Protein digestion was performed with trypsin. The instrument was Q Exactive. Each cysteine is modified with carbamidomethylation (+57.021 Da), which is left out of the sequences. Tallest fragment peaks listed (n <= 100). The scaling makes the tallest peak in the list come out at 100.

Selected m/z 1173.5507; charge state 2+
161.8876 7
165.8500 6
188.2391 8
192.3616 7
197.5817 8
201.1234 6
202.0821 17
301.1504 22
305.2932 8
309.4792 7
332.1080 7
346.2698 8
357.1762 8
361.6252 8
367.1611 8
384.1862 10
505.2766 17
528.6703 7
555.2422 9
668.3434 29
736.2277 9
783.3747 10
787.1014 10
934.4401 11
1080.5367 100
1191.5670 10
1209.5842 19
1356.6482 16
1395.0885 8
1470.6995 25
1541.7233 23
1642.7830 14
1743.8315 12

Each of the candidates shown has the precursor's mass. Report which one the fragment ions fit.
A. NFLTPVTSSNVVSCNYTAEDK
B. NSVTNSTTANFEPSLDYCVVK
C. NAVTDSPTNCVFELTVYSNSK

NSVTNSTTANFEPSLDYCVVK, choice B. Matches among the b and y ions: 0 for A, 12 for B and 0 for C.

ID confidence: confident
What each peak is: 1080.5367 = y9, 668.3434 = y5, 1470.6995 = y12, 1541.7233 = y13, 301.1504 = b3, 1209.5842 = y10, 202.0821 = b2, 505.2766 = y4, 1356.6482 = y11, 1642.7830 = y14, 1743.8315 = y15, 1191.5670 = y10-H2O, 384.1862 = b4-H2O, 783.3747 = y6, 201.1234 = VT internal